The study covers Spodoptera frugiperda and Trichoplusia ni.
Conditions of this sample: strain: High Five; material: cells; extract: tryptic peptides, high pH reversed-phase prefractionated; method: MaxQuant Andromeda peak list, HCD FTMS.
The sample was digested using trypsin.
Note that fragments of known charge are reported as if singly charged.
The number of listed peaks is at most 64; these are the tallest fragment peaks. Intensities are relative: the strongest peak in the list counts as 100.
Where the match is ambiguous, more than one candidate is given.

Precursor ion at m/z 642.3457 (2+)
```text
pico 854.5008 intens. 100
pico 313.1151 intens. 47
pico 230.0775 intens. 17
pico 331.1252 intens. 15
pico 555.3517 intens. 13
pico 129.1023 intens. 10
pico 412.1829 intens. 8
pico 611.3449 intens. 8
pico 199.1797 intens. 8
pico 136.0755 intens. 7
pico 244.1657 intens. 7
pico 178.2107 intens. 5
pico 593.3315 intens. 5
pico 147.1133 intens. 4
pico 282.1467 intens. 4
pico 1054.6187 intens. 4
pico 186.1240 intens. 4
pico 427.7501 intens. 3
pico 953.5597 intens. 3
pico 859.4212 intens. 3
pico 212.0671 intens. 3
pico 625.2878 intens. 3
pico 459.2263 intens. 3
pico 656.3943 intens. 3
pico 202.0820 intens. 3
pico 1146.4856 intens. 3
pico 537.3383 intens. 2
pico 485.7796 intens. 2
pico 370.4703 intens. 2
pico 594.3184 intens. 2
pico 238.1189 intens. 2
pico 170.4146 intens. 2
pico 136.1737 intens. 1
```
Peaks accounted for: y8 (854.50); b3-H2O (313.12); b2 (230.08); b3 (331.13); y5 (555.35); y1-H2O (129.10); b4-H2O (412.18); internal PTTPLT (611.34); y2 (244.17); y1 (147.11); y10 (1054.62); y8 2+ (427.75); y9 (953.56); b2-H2O (212.07); y6 (656.39); a2 (202.08); y5-H2O (537.34)
Sequences that fit:
  NDTVPTTPLTPK [secure]
Modifications: none; Monoisotopic mass: 1282.6769 Da; Precursor error: -0.0 ppm; Intensity explained: 82%; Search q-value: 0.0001; Precursor neutral mass: 1282.677 Da